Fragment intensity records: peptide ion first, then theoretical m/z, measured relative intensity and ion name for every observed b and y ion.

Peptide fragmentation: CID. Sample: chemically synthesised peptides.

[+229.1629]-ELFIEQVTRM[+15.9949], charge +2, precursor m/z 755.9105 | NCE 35
322.154 2 y2
359.213 43 b1
423.202 4 y3
472.297 32 b2
522.270 5 y4
619.365 44 b3
650.329 36 y5
673.388 100 b9++
732.449 47 b4
779.372 16 y6
861.492 74 b5
892.456 22 y7
989.551 35 b6
1039.524 26 y8
1088.619 51 b7
1152.608 25 y9
1189.667 13 b8
1345.768 2 b9

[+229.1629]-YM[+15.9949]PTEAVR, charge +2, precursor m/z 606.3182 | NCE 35
175.119 15 y1
274.187 2 y2
345.224 100 y3
393.234 65 b1
474.267 7 y4
540.269 38 b2
672.367 63 y6
738.369 6 b4
819.403 38 y7
867.412 85 b5
938.449 39 b6
1037.517 57 b7

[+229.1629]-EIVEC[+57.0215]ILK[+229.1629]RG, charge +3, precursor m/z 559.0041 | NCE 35
232.140 1 y2
351.745 2 y4++
359.213 16 b1
408.287 6 y5++
472.297 21 b2
488.302 100 y6++
552.823 14 y7++
571.365 20 b3
589.398 4 y3
602.358 16 y8++
658.900 38 y9++
700.408 44 b4
702.482 5 y4
722.436 18 b8++
860.439 14 b5
973.523 6 b6
975.597 2 y6
1086.607 1 b7
1104.640 2 y7

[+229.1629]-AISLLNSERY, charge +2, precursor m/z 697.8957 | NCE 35
301.207 30 b1
338.182 34 y2
414.291 29 b2
467.225 4 y3
491.254 3 y8++
501.323 28 b3
547.796 3 y9++
554.257 8 y4
607.359 100 b9++
614.407 42 b4
668.300 24 y5
727.492 42 b5
781.384 20 y6
841.534 29 b6
894.468 15 y7
928.567 14 b7
981.500 54 y8
1057.609 42 b8
1094.584 46 y9

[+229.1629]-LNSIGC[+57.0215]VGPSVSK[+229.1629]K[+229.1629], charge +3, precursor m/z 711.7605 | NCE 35
343.254 17 b1
367.270 4 y2++
376.276 19 y1
410.786 17 y3++
457.297 17 b2
460.321 10 y4++
503.837 4 y5++
544.329 31 b3
552.363 58 y6++
580.874 100 y7++
630.408 33 y8++
657.413 33 b4
714.435 6 b5
733.534 10 y2
738.934 52 y10++
820.566 46 y3
838.992 25 y12++
874.465 35 b6
879.503 15 b13++
896.014 38 y13++
919.634 10 y4
973.534 35 b7
1006.666 10 y5
1030.555 29 b8
1103.719 21 y6
1160.740 29 y7
1214.640 4 b10
1259.809 4 y8
1313.708 4 b11
1476.861 4 y10

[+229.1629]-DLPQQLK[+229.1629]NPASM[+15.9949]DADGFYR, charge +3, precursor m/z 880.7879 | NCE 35
345.197 22 b1
458.281 22 b2
542.272 100 y4
641.400 33 b7++
698.422 67 b8++
728.336 56 y6
782.467 22 b10++
825.983 22 b11++
924.535 33 b6
957.014 67 b13++
1050.046 67 b15++
1092.041 22 y17++
1148.468 33 y10
1233.622 11 b18++
1245.521 11 y11

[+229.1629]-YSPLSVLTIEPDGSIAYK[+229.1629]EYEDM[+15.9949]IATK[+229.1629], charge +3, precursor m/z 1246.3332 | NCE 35
376.276 10 y1
477.323 10 y2
480.266 14 b2
548.361 10 y3
690.402 10 b4
777.434 19 b5
808.480 24 y5
876.503 29 b6
923.507 10 y6
968.511 10 y12++
989.587 43 b7
1025.053 5 y13++
1068.569 14 y14++
1090.635 29 b8
1097.079 62 y15++
1154.593 5 y16++
1197.172 33 b18++
1203.119 67 y17++
1203.719 100 b9
1215.613 67 y8
1261.693 19 b19++
1267.641 38 y18++
1324.182 14 y19++
1332.761 67 b10
1343.225 33 b20++
1344.655 14 y9
1374.706 29 y20++
1407.746 19 b21++
1431.248 19 y21++
1465.260 81 b22++
1480.783 14 y22++
1524.299 10 y23++
1538.777 5 b23++
1544.841 57 b12
1595.319 10 b24++
1601.862 5 b13
1629.367 14 y25++
1630.838 14 b25++
1672.883 24 y26++
1681.362 10 b26++
1701.913 10 y10
1864.977 10 y11
1873.016 10 b16
1936.014 5 y12

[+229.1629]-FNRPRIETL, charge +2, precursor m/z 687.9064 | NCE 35
377.239 3 b1
442.769 5 y7++
450.772 16 b5++
491.282 6 b2
499.791 1 y8++
507.314 8 b6++
571.835 34 b7++
631.377 100 y5
647.383 15 b3
728.430 23 y6
884.531 3 y7
998.574 1 y8

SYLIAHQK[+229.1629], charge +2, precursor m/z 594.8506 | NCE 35
251.103 33 b2
343.187 2 b6++
356.719 29 y4++
364.187 48 b3
376.276 63 y1
407.216 8 b7++
413.261 39 y5++
469.803 40 y6++
477.271 17 b4
504.334 88 y2
548.308 20 b5
551.335 30 y7++
641.393 100 y3
685.367 30 b6
712.430 85 y4
813.425 25 b7
825.514 19 y5
938.598 3 y6

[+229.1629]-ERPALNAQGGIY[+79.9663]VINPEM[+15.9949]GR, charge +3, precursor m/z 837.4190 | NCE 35
342.206 4 b4++
359.213 7 b1
360.161 2 y6++
379.176 7 y3
398.748 5 b5++
416.703 2 y7++
455.769 26 b6++
491.288 11 b7++
508.218 3 y4
515.314 13 b2
555.317 28 b8++
583.828 31 b9++
587.752 7 y9++
605.271 44 y5
612.367 34 b3
644.294 3 y10++
668.880 67 b11++
683.404 11 b4
701.315 7 y12++
719.314 39 y6
765.345 6 y13++
790.395 100 b12++
796.488 29 b5
800.863 18 y14++
839.929 18 b13++
857.885 4 y15++
896.471 46 b14++
910.531 9 b6
914.427 9 y16++
931.467 16 y8
949.945 3 y17++
953.493 92 b15++
981.568 10 b7
998.472 8 y18++
1002.019 5 b16++
1066.541 18 b17++
1076.522 9 y19++
1109.626 16 b8
1140.058 5 b18++
1166.648 7 b9
1168.569 14 b19++
1174.496 19 y9
1223.669 10 b10
1287.580 5 y10
1336.753 3 b11
1344.602 5 y11
1401.623 9 y12
1600.719 1 y14